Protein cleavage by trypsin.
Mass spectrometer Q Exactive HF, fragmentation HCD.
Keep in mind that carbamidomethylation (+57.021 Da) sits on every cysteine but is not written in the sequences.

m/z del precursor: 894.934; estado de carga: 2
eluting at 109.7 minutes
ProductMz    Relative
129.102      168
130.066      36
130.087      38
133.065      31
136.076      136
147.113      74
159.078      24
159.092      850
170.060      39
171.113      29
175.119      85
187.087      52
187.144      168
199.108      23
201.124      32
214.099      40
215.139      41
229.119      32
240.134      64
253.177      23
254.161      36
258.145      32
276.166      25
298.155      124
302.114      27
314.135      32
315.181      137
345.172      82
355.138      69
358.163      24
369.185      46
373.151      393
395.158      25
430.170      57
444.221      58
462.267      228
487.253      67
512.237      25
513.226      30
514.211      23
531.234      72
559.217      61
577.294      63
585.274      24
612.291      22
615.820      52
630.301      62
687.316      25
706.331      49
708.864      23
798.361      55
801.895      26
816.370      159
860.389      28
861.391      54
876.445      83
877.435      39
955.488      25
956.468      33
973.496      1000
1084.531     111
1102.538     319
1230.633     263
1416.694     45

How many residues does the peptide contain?
Residues: 15.

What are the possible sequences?
ADWWKEPGLEDSVTR
P(correct): 99%
Alternative assignments: none found

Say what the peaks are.
973.50 = y9+ | 159.09 = imm(W) | 373.15 = b3+ | 1102.54 = y10+ | 1230.63 = y11+ | 462.27 = y4+ | 816.37 = b6+ | 315.18 = internal WK | 1084.53 = y10-H2O+ | 175.12 = y1+ | 876.45 = y8+ | 355.14 = b3-H2O+ | 487.25 = y9++ | 240.13 = internal KE-H2O | 577.29 = y5+ | 630.30 = internal WWKE | 444.22 = internal WKE | 798.36 = b6-H2O+ | 615.82 = y11++ | 706.33 = y6+ | 1416.69 = y12+ | 956.47 = y9-NH3+ | 201.12 = internal VT | 258.15 = internal KE | 171.11 = internal GL | 302.11 = internal DW | 801.90 = y13++ | 512.24 = internal PGLED | 955.49 = y9-H2O+ | 276.17 = y2+ | 687.32 = b5+ | 358.16 = internal LED | 159.08 = a2+ | 708.86 = y12++

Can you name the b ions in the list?
b3, b5 and b6.